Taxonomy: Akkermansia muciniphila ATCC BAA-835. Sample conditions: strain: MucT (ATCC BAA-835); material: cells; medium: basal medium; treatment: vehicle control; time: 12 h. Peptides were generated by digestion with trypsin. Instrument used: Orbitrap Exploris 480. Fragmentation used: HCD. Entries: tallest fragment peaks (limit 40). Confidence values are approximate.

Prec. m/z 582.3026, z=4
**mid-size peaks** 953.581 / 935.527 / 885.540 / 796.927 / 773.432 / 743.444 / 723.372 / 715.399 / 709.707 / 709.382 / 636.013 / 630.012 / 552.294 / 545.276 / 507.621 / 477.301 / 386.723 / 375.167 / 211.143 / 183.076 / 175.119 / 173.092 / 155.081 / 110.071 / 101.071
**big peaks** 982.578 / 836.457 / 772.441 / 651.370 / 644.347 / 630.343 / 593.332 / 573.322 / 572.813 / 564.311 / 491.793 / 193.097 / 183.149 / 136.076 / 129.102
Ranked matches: {"EAGYQGKYQGVYPIKVNQQR": "confident"}
Mods: none
Theoretical neutral mass: 2325.1866 Da
Matched intensity: 59%
Protein: Biosynthetic arginine decarboxylase (speA, B2UM33)
Labelled peaks: [(101.071, "Imm-Q"), (136.076, "Imm-Y"), (173.092, "a2"), (175.119, "y1"), (183.076, "b2-H2O"), (183.149, "int PI-CO"), (211.143, "int PI"), (386.723, "y6++"), (491.793, "y8++"), (545.276, "y4"), (573.322, "y9++"), (593.332, "y15+++"), (636.013, "y16+++"), (644.347, "y5"), (651.370, "y11++"), (709.382, "y18+++"), (715.399, "y12++"), (772.441, "y6"), (796.927, "y13++"), (982.578, "y8")]